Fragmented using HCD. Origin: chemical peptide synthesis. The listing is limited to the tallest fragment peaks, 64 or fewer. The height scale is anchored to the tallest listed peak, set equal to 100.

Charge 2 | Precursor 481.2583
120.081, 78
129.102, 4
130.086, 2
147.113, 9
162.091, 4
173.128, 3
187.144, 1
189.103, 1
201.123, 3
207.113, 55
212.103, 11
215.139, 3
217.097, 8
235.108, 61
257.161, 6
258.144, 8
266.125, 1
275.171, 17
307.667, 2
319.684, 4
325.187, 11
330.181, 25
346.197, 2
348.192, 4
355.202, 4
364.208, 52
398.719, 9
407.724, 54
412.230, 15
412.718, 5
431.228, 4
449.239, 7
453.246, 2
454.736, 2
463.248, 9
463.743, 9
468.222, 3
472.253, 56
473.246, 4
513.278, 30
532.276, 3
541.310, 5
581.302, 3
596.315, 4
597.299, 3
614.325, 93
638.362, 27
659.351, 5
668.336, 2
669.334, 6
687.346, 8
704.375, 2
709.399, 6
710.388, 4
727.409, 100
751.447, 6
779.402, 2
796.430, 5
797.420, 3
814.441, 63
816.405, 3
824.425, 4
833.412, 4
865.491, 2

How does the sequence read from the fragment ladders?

The precursor, m/z 481.2583 with charge state 2+, has neutral mass 960.502 Da.

y ladder from the C-terminus, baseline water + proton = 19.018:
y1 147.113: +128.095 = K
y2 275.171: +128.058 = Q
y3 412.230: +137.059 = H
y4 513.278: +101.048 = T
y5 614.325: +101.047 = T
y6 727.409: +113.084 = L/I
y7 814.441: +87.032 = S
Gap between the last y ion and the whole peptide (MH+): 147.07 = F

b series, reading in from the N-terminus, initial value a proton (1.007):
b2 235.108: +234.101 = a gap that may be A + Y, or F + S, or H + P (this step gives no order)
b3 348.192: +113.084 = L/I
b4 449.239: +101.047 = T
b6 687.346: +238.107 = a gap that may be H + T (this step gives no order)
Last b ion to whole peptide (MH+, less water): 256.15 = a gap that may be K + Q (this step gives no order)

The matched peptide reads FSLTTHQK and has a calculated mass of 960.503 Da. Telling L from I takes more than these masses.

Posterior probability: 99%
Ion assignments: y_1 147.113 | y_2 275.171 | y_3 412.230 | y_4 513.278 | y_5 614.325 | y_5++ 307.667 | y_6 727.409 | y_6++ 364.208 | y_7 814.441 | y_7++ 407.724 | b_2 235.108 | b_3 348.192 | b_4 449.239 | b_6 687.346 | y_1-H2O 129.102 | y_1-NH3 130.086 | y_2-H2O 257.161 | y_2-NH3 258.144 | y_5-H2O 596.315 | y_5-NH3 597.299 | y_6-H2O 709.399 | y_6-NH3 710.388 | y_6-H2O++ 355.202 | y_7-H2O 796.430 | y_7-NH3 797.420 | y_7-H2O++ 398.719 | b_2-H2O 217.097 | b_3-H2O 330.181 | b_4-H2O 431.228 | b_5-H2O 532.276 | b_6-H2O 669.334 | a_2 207.113 | a_6 659.351 | prec-H2O++ 472.253 | internal SL-CO 173.128 | internal LT-CO 187.144 | internal SL 201.123 | internal LT 215.139 | internal HQ 266.125 | internal LTTH 453.246 | internal TTHQ 468.222 | F immonium 120.081